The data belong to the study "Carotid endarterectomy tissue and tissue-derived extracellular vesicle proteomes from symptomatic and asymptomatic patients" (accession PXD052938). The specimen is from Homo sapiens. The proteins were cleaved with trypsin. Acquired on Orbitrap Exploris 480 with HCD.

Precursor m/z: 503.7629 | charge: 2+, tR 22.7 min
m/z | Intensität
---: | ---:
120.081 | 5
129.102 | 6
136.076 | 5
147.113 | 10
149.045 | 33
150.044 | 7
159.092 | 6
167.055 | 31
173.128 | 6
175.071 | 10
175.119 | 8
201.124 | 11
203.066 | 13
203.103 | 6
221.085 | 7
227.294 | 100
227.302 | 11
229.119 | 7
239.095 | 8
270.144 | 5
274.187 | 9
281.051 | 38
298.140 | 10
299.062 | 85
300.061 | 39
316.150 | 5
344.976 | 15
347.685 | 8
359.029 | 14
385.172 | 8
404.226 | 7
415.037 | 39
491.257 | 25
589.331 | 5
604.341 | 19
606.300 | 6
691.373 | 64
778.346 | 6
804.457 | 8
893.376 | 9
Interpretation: DSLSLSTQR
Conf.: very strong, 99%
Modifications: none; Theoretical neutral mass: 1005.5091 Da; Explained intensity: 25%; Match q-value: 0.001; Residues whose order the peaks leave open: D1-S2, T7-Q8
Peak annotations:
* 175.119 = y1
* 404.226 = y3
* 491.257 = y4
* 604.341 = y5
* 691.373 = y6
* 804.457 = y7
* 203.066 = b2
* 316.150 = b3
* 298.140 = b3-H2O
* 385.172 = b4-H2O
* 175.071 = a2